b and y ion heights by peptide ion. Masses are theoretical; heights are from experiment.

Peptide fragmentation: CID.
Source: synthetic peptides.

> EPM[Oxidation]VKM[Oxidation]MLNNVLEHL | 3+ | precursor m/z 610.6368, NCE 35
269.161 [877] y2
362.703 [526] y6++
398.203 [2456] y3
419.725 [1053] y7++
440.192 [351] b7++
473.206 [877] b4
476.267 [702] y8++
511.287 [10000] y4
541.787 [526] y9++
553.756 [1930] b9++
601.301 [5088] b5
615.305 [175] y10++
660.311 [175] b11++
679.352 [2632] y11++
716.853 [351] b12++
724.399 [2983] y6
728.886 [1053] y12++
748.337 [351] b6
802.404 [702] y13++
838.442 [1404] y7
849.904 [1053] b14++
850.930 [1578] y14++
951.526 [702] y8
992.461 [351] b8
1106.504 [175] b9

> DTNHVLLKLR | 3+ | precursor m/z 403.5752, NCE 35
144.605 [100] y2++
175.119 [800] y1
208.653 [600] y3++
217.082 [1200] b2
234.596 [100] b4++
265.195 [1100] y4++
284.130 [300] b5++
288.203 [2500] y2
321.737 [1801] y5++
331.125 [2100] b3
340.672 [1100] b6++
371.271 [3401] y6++
397.214 [600] b7++
416.298 [3101] y3
439.800 [5098] y7++
461.261 [1000] b8++
468.184 [700] b4
496.822 [10000] y8++
517.803 [600] b9++
529.382 [2600] y4
547.346 [900] y9++
567.252 [2600] b5
642.466 [1200] y5
680.336 [1400] b6
741.535 [500] y6
793.420 [700] b7

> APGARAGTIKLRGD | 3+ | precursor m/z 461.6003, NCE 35
169.097 [370] b2
294.677 [741] y5++
351.219 [741] y6++
398.227 [741] b9++
430.253 [741] y8++
453.257 [741] b5
579.341 [741] y11++
588.346 [2222] y5
607.852 [10000] y12++
625.378 [1111] b13++
656.378 [4444] y13++
682.363 [741] b8
795.447 [1111] b9

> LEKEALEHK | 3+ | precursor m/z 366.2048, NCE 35
147.113 [200] y1
243.134 [800] b2
263.653 [300] y4++
284.172 [300] y2
286.158 [300] b5++
299.171 [500] y5++
342.700 [600] b6++
407.221 [600] b7++
413.214 [10000] y3
427.740 [2000] y7++
475.751 [600] b8++
492.261 [2700] y8++
500.271 [500] b4
526.298 [200] y4
571.309 [200] b5
726.378 [200] y6

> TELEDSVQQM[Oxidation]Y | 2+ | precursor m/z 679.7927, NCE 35
231.098 [800] b2
329.117 [2800] y2
344.182 [1000] b3
457.175 [4200] y3
473.224 [2800] b4
585.234 [10000] y4
588.251 [9197] b5
771.334 [2800] y6
774.352 [6199] b7
886.361 [3000] y7
902.410 [3201] b8
1015.404 [1400] y8
1030.469 [2400] b9
1128.488 [600] y9
1177.504 [2200] b10

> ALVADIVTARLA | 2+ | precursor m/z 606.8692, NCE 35
185.128 [100] b2
203.139 [900] y2
284.197 [300] b3
355.234 [200] b4
359.240 [1300] y3
430.277 [1100] y4
470.261 [600] b5
505.803 [10000] b10++
514.809 [400] y10++
531.325 [1500] y5
562.345 [6699] b11++
571.351 [400] y11++
583.345 [1500] b6
630.393 [1700] y6
682.413 [1200] b7
743.477 [400] y7
783.461 [800] b8
854.498 [700] b9
858.504 [500] y8
929.541 [600] y9
1010.599 [4299] b10
1028.610 [200] y10

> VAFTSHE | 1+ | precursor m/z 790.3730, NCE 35
285.119 [7002] y2
372.151 [4099] y3
473.199 [4299] y4
506.261 [600] b5
620.267 [4800] y5
643.320 [10000] b6
691.305 [800] y6

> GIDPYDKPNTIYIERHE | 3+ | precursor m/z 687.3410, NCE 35
285.119 [263] y2
286.140 [658] b3
342.177 [132] y5++
423.709 [921] y6++
441.220 [790] y3
480.251 [263] y7++
546.256 [263] b5
551.264 [395] b10++
570.263 [1053] y4
587.796 [395] y9++
607.806 [395] b11++
636.323 [790] y10++
661.283 [1185] b6
700.370 [2763] y11++
745.880 [263] b13++
757.884 [921] y12++
789.378 [132] b7
810.401 [132] b14++
839.415 [1053] y13++
846.410 [4344] y6
888.452 [10000] b15++
945.455 [4871] y15++
956.981 [921] b16++
959.495 [395] y7
1101.521 [395] b10
1174.585 [263] y9
1214.605 [395] b11
1271.638 [132] y10

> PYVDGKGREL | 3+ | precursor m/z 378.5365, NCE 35
261.145 [588] y2
330.195 [10000] y6++
330.671 [2793] b6++
360.192 [441] b3
387.709 [147] y7++
437.243 [1471] y8++
474.267 [1177] y4
475.219 [4558] b4
501.754 [441] b9++
518.775 [1617] y9++
659.383 [588] y6

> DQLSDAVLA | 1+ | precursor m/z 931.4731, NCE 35
559.236 [200] b5
630.273 [800] b6
688.388 [100] y7
729.341 [8398] b7
842.425 [10000] b8